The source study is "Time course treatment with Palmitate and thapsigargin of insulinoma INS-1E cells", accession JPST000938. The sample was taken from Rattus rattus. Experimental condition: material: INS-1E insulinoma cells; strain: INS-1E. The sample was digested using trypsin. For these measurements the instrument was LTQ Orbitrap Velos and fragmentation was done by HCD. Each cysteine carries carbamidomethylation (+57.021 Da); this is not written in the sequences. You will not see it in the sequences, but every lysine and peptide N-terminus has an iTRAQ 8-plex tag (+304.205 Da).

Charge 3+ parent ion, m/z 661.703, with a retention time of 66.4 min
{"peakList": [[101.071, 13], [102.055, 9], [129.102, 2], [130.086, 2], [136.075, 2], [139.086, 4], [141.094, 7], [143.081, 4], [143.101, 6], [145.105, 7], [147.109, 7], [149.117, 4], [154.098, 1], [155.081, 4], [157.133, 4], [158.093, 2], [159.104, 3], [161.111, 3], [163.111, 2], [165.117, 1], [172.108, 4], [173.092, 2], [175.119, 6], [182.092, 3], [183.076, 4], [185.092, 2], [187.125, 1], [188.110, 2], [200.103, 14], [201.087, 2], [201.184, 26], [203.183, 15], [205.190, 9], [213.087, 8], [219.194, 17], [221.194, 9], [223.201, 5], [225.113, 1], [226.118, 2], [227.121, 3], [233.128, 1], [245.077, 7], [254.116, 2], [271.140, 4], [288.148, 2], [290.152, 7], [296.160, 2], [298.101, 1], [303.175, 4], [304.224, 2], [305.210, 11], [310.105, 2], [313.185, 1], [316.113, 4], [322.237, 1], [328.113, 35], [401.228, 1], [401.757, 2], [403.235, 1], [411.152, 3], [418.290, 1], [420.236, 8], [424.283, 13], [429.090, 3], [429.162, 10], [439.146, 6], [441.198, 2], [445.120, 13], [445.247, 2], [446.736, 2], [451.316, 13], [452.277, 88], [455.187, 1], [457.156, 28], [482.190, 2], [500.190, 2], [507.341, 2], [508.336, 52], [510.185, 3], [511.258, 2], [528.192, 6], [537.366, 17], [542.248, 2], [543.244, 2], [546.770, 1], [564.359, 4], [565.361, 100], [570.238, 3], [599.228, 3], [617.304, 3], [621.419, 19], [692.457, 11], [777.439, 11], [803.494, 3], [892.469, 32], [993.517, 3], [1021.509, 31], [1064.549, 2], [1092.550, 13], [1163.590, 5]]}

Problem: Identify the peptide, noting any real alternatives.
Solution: FLPDDEAAQALGK - almost certain, 99%

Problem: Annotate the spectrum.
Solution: 565.36 -> b2, 452.28 -> b1, 508.34 -> y2, 328.11 -> int. PDD, 892.47 -> b5, 1021.51 -> b6, 457.16 -> int. PDDE, 621.42 -> y3, 537.37 -> a2, 200.10 -> int. AQ, 1092.55 -> b7, 451.32 -> y1, 101.07 -> imm Q, 424.28 -> a1, 692.46 -> y4, 305.21 -> cleaved tag, 777.44 -> b4, 102.06 -> imm E, 213.09 -> int. PD, 245.08 -> int. DE, 528.19 -> int. PDDEA, 1163.59 -> b8, 271.14 -> int. AAQ, 143.08 -> int. AA, 183.08 -> int. EA-H2O, 172.11 -> int. AQ-CO, 316.11 -> int. DEA, 599.23 -> int. PDDEAA, 993.52 -> a6, 803.49 -> y5-NH3, 441.20 -> int. LPDD, 1064.55 -> a7, 173.09 -> int. EA-CO, 201.09 -> int. EA, 185.09 -> int. PD-CO, 313.19 -> int. QAL, 298.10 -> int. DEA-H2O

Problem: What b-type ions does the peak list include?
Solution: b1, b2, b4, b5, b6, b7 and b8.

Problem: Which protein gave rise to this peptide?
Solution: Cullin-9 (Cul9, A0A0G2K652, Rattus norvegicus), residues 1349 to 1361 (shared; other genes: 1).

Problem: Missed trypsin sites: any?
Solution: No missed sites.

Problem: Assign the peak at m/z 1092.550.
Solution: It is b7 at m/z 1092.550: the first 7 residues (FLPDDEA), charge 1+.